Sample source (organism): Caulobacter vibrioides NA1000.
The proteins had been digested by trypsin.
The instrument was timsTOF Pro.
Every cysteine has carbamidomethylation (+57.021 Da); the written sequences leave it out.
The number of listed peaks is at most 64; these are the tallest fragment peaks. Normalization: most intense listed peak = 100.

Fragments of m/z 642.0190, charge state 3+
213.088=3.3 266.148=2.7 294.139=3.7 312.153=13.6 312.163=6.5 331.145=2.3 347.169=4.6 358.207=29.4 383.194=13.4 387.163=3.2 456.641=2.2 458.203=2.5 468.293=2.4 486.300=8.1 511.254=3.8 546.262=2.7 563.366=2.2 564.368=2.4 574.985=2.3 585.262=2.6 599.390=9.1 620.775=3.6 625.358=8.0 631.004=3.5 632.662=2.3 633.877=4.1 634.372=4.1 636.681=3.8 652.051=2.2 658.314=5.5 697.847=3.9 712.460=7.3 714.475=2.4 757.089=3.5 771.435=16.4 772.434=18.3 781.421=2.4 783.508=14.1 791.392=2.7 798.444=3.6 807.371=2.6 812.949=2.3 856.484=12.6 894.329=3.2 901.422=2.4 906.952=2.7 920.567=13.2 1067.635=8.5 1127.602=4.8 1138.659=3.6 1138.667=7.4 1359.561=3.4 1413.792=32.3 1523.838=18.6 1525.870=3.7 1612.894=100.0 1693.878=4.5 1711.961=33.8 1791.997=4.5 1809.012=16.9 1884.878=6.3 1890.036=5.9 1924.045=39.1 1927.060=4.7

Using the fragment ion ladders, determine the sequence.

The precursor ion at m/z 642.0190 carries charge 3+, so its neutral mass is 1923.035 Da.

y ladder from the C-terminus, baseline water + proton = 19.018:
y? 358.207: +339.189 = an open gap
y? 486.300: +128.093 = K
y? 599.390: +113.090 = L/I
y? 712.460: +113.070 = L/I
y? 783.508: +71.048 = A
y? 920.567: +137.059 = H
y? 1067.635: +147.068 = F
y? 1138.667: +71.032 = A
y? 1413.792: +275.125 = tentatively F + Q, or K + M(+15.99), order unknown
y? 1612.894: +199.102 = tentatively A + Q, order unknown
y? 1711.961: +99.067 = V
y? 1809.012: +97.051 = P
The last y ion falls 115.03 short of MH+, which corresponds to D

b series, read from the N-terminus, beginning at a proton (1.007):
b2 213.088: +212.081 = tentatively D + P, order unknown
b3 312.153: +99.065 = V
b4 383.194: +71.041 = A
b5 511.254: +128.060 = Q
b6 658.314: +147.060 = F

The complement of y 1138.667 lies 128.07 from b 658.314: Q

Together the steps give DPVAQFQAFHALLK[339.189], with each open stretch written as its mass. L stands for leucine or isoleucine, which have the same mass.

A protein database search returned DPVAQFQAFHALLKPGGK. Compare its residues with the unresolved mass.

- PGGK: calculated 339.191, observed 339.189
Whole peptide: calculated 1923.037 Da, measured 1923.035.

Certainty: firm
Explained peaks: 358.207 is y4; 486.300 is y5; 599.390 is y6; 712.460 is y7; 783.508 is y8; 920.567 is y9; 1067.635 is y10; 1138.667 is y11; 633.877 is y12 2+; 1413.792 is y13; 771.435 is y14 2+; 1612.894 is y15; 1711.961 is y16; 856.484 is y16 2+; 1809.012 is y17; 213.088 is b2; 312.153 is b3; 383.194 is b4; 511.254 is b5; 658.314 is b6; 625.358 is y12-NH3 2+; 798.444 is y15-NH3 2+; 1791.997 is y17-NH3; 1924.045 is prec; 347.169 is internal AQF